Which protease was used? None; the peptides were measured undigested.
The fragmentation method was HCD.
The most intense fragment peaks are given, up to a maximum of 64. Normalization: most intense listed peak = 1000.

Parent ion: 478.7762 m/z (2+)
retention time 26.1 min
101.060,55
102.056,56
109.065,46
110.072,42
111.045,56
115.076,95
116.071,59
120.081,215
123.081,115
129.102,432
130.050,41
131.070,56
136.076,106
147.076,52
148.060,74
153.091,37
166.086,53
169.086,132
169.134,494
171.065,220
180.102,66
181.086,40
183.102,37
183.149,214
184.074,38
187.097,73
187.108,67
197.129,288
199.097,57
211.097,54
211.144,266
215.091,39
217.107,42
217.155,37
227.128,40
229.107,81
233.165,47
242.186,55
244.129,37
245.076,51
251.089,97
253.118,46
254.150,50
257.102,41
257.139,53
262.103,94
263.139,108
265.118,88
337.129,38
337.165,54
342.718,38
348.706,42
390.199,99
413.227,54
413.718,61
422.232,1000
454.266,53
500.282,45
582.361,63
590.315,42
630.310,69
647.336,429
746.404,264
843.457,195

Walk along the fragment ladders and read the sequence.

The neutral mass is 955.538 Da for the 2+ precursor at m/z 478.7762.

y ions in order from the C-terminus, measured from water plus a proton (19.018):
y1 148.060: +129.042 = E
y2 262.103: +114.043 = N
y3 390.199: +128.096 = K
y5 590.315: +200.116 = possibly L/I + S, or T + V (order not shown)
y6 647.336: +57.021 = G
y7 746.404: +99.068 = V
y8 843.457: +97.053 = P
The whole peptide (MH+) lies 113.09 above the last y ion, matching L/I

Series: b; read from: N-terminus; start: a proton (1.007):
b2 211.144: +210.137 = possibly L/I + P (order not shown)
b? 454.266: +243.122 = possibly D + K, or R + S (order not shown)

b 454.266 plus y 590.315 differs from the neutral mass plus two protons by 87.03 = S
b 454.266 plus y 390.199 differs from the neutral mass plus two protons by 113.09 = L/I

With a calculated mass of 955.534 Da, IPVGSLKNE is the matched peptide. The steps do not tell L from I, so the letters chosen there are not shown by the ladders.

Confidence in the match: 99%
Explained peaks: 102.056 E immonium | 130.050 y1-H2O | 148.060 y1 | 169.134 internal PV-CO | 183.149 a2 | 197.129 internal PV | 211.144 b2 | 242.186 internal LK | 244.129 internal VGS | 245.076 y2-NH3 | 254.150 internal PVG | 262.103 y2 | 390.199 y3 | 413.227 y8-H2O²⁺ | 413.718 y8-NH3²⁺ | 422.232 y8²⁺ | 454.266 b5 | 582.361 internal PVGSLK | 590.315 y5 | 630.310 y6-NH3 | 647.336 y6 | 746.404 y7 | 843.457 y8